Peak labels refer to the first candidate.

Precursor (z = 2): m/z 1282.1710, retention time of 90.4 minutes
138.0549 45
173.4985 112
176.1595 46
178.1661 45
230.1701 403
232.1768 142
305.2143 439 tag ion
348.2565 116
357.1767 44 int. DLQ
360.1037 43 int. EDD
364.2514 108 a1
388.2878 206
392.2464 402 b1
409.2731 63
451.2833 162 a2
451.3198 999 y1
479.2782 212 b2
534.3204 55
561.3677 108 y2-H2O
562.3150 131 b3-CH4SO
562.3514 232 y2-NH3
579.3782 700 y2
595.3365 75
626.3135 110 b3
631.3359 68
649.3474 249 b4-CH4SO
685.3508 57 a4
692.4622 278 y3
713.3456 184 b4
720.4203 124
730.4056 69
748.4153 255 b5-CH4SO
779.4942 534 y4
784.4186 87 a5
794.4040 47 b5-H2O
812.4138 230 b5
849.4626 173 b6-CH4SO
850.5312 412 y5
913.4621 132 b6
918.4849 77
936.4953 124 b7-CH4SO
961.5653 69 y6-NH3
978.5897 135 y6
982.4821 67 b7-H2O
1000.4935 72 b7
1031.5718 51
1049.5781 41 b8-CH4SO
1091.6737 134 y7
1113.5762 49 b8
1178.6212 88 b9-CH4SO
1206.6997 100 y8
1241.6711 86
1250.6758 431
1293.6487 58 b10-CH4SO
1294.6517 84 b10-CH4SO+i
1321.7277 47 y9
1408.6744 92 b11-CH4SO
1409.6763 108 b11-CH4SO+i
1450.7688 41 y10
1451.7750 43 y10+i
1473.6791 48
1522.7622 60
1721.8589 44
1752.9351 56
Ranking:
  (+304.21)-SSM(+15.99)SVTSLEDDLQASIQK(+304.21) (99%)
Mods: a TMTpro tag on the N-terminus, oxidation on M3 and a TMTpro tag on K18
Chemical formula: C95[13C]14H185N23[15N]4O40S
Calculated monoisotopic mass: 2562.3344 Da
Mass error: -2.7 ppm
Cleavages seen: 17 of 17
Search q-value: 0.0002
Protein's organism: Rattus norvegicus
Observed mass: 2562.327 Da
Order not fixed by the main ion series: none

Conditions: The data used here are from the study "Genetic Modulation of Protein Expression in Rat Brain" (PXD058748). The sample was taken from Rattus norvegicus. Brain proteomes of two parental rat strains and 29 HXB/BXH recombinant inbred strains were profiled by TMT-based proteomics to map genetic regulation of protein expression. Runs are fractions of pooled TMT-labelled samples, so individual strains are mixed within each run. The sample: material: whole brain. Protease: trypsin. The measurements used Orbitrap Fusion as the mass spectrometer and HCD for fragmentation.